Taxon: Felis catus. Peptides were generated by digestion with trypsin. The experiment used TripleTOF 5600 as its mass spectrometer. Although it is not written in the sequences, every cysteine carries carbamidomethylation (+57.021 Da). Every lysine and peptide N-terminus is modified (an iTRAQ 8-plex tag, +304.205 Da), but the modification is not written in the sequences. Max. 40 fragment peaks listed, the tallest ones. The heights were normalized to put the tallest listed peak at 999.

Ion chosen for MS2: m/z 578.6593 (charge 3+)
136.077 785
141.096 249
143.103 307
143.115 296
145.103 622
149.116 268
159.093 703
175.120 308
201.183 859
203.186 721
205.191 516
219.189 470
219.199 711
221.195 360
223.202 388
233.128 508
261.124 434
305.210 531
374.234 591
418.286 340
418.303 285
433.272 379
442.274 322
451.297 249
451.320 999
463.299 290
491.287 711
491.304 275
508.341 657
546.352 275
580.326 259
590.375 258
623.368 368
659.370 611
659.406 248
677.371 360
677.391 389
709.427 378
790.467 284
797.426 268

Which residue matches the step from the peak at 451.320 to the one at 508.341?
A gap of 57.021 fits glycine (G), residue mass 57.021.

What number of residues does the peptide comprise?
It contains 10 residues.

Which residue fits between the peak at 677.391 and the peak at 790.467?
The distance between the peaks is 113.076, which fits the residue mass of leucine or isoleucine (L/I), 113.084.

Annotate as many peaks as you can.
mz,ion
159.093,W immonium
305.210,cleaved tag
451.320,y1+
463.299,a1+
491.287,b1+
491.304,y2-NH3+
508.341,y2+
623.368,y3+
659.370,b3-H2O+
677.391,b3+
790.467,b4+
797.426,y5+

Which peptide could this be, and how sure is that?
WVSIFSSDGK
Confidence in the match: confident, 99%